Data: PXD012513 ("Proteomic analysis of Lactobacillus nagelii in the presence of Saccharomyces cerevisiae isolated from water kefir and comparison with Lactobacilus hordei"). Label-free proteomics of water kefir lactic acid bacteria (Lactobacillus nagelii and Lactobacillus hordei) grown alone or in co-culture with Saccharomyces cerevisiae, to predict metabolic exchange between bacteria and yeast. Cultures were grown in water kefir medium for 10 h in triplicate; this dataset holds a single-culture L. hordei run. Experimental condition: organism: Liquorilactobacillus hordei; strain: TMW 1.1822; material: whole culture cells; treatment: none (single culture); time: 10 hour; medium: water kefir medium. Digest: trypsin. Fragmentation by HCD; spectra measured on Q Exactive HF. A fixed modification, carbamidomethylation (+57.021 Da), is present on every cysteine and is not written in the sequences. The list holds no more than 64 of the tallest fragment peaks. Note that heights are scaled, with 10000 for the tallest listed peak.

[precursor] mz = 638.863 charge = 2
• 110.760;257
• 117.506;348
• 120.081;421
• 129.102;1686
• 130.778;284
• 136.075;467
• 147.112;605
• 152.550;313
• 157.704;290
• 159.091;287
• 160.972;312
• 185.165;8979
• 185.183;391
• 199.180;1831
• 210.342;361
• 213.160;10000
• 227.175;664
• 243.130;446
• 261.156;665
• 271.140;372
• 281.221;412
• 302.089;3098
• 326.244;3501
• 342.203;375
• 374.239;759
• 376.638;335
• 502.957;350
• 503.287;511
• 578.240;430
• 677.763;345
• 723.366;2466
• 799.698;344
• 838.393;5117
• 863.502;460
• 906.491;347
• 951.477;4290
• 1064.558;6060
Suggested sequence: IVLLDGYELNK
Reliability: 99%
Modified residues: none
Calculated monoisotopic mass: 1275.7075 Da
Share of listed intensity explained: 82%
Bond coverage: 8 of 10
Protein: Hydroxyacid dehydrogenase (BSQ49_11500, A0A3Q8CEN8)
Location: 3-13
Taxon: Liquorilactobacillus hordei
Measured neutral mass: 1275.711 Da
Identified fragments: 129.102 -> y1-18 | 136.075 -> immonium Y | 147.112 -> y1 | 185.165 -> a2 | 199.180 -> int. LL-28 | 213.160 -> b2 | 227.175 -> int. LL | 261.156 -> y2 | 326.244 -> b3 | 342.203 -> int. LLD | 374.239 -> y3 | 503.287 -> y4 | 723.366 -> y6 | 838.393 -> y7 | 951.477 -> y8 | 1064.558 -> y9